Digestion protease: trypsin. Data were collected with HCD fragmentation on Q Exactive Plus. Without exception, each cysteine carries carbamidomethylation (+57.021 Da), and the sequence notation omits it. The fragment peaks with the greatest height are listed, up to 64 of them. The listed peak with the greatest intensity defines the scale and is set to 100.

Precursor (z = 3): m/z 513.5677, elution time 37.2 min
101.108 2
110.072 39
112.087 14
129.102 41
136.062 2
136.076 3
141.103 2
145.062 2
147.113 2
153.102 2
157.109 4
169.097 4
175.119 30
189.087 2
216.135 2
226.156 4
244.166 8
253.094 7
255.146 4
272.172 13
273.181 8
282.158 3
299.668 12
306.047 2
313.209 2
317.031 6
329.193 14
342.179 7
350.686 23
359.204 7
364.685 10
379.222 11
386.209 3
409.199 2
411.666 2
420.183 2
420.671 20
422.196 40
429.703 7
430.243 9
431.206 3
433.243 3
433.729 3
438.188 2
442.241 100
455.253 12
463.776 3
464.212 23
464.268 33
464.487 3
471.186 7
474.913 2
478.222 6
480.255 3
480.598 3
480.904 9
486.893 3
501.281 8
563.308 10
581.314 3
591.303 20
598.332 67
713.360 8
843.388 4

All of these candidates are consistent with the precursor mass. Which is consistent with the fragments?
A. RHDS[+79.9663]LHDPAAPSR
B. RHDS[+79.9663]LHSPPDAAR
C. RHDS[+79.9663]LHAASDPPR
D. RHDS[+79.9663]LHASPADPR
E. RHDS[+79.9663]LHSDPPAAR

Chosen: A (RHDS[+79.9663]LHDPAAPSR). Number of matched b and y ions: 9 for A, 3 for B, 4 for C, 4 for D and 3 for E.

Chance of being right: 95%
Fragment matches: y6 598.332; b7-H3PO4++ 422.196; immonium H 110.072; y1 175.119; b5-H3PO4 591.303; immonium R-NH3 112.087; y6++ 299.668; b6-H3PO4++ 364.685; y4 430.243; precursor-H3PO4+++ 480.904; y5 501.281; y7 713.360; y3 359.204; HD internal 253.094; y3-NH3 342.179; b7++ 471.186; b4-H3PO4 478.222; y1-H2O 157.109; PA internal 169.097; b7-H3PO4 843.388; y6-NH3 581.314; b3 409.199; PA-CO internal 141.103